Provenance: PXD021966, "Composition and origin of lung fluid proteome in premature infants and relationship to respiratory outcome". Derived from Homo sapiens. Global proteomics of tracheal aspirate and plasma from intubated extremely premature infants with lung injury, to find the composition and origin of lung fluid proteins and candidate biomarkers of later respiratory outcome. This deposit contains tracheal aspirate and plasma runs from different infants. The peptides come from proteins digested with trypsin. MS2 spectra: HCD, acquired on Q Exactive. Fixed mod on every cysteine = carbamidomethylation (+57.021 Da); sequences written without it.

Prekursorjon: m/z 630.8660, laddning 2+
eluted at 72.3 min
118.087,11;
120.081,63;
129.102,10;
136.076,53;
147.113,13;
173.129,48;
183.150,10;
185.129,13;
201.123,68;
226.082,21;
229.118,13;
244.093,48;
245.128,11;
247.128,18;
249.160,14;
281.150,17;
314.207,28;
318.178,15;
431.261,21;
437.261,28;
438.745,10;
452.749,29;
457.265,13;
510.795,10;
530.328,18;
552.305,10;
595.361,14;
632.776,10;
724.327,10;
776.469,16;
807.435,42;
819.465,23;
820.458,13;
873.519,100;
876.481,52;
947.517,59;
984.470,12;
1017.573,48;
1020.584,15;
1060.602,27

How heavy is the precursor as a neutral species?
1259.717 Da. Working: subtract the proton mass 1.00728 from the m/z, then multiply by 2.

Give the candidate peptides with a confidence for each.
SLLAGPVAEYLK [99%]

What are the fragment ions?
- 201.123: b2
- 947.517: y9
- 136.076: immonium Y
- 876.481: y8
- 173.129: a2
- 314.207: b3
- 1060.602: y10
- 819.465: y7
- 820.458: b9-18
- 147.113: y1
- 129.102: y1-18
- 552.305: y4
- 438.745: y8(2+)

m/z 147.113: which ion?
m/z 147.113 represents y1, namely the last residue (K), charge 1+.

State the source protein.
Adenylyl cyclase-associated protein 1 (CAP1, Q01518), residues 49 to 60.